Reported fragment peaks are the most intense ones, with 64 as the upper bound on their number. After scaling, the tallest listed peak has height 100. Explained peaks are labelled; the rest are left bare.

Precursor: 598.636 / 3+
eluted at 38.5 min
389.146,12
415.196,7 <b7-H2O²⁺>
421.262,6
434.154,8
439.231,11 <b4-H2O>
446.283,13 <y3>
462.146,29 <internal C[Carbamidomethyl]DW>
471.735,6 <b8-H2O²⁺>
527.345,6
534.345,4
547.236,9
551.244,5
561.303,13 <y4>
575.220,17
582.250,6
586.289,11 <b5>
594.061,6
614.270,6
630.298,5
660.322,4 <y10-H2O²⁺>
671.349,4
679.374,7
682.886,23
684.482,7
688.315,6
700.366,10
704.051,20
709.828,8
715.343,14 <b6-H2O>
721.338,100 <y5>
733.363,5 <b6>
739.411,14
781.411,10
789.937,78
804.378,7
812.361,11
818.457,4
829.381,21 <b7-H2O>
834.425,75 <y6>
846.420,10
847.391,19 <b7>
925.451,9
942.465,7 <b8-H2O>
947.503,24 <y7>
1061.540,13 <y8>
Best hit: EAKQEFNLLC[Carbamidomethyl]DWIK
P(correct): 0.99
PTMs: carbamidomethylation on C10
Molecular formula: C81H124N20O24S
Bonds covered: 7 of 13
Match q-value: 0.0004
Measured neutral mass: 1792.886 Da
Order not shown by the fragments: E1-E5, W12-K14

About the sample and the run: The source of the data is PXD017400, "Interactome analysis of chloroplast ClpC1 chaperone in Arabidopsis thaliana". Sample: Arabidopsis thaliana. The sample: material: rosette leaf, StrepTactin affinity eluate. The digestion used trypsin. Acquisition instrument: Q Exactive.